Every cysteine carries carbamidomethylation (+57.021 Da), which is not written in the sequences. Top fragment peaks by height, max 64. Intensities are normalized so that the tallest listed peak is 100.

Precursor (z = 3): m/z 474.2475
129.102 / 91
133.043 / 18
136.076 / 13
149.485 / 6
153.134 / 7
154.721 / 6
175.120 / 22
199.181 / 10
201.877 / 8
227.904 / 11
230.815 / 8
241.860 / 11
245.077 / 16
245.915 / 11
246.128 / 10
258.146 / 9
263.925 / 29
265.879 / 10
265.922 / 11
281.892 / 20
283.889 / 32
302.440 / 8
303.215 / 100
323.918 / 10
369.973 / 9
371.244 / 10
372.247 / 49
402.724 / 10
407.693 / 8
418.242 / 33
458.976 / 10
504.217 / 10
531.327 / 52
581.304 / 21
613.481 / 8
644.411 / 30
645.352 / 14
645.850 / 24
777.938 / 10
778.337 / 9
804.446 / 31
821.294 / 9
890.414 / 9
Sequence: MKEDICIIDKR (99%)
PTMs: only the fixed ones
Formula: C59H105N17O19S2
Calculated mass: 1419.7214 Da
Mass error: -0.5 ppm
Share of listed intensity explained: 42%
Cleavages seen: 9 of 10
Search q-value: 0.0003
Taxon: Plasmodium berghei
Identified fragments: y2 at 303.215, y4 at 531.327, y3 at 418.242, y6 at 804.446, y5 at 644.411, y1 at 175.120, y9++ at 581.304, immonium C(cam) at 133.043, y10++ at 645.352, y6++ at 402.724, b4 at 504.217, b7 at 890.414

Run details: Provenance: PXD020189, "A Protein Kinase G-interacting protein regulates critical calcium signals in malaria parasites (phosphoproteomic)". This one is from Plasmodium berghei ANKA. Conditions of this sample: strain: ANKA. Peptides were produced with trypsin as the protease. Instrument | Orbitrap Fusion Lumos.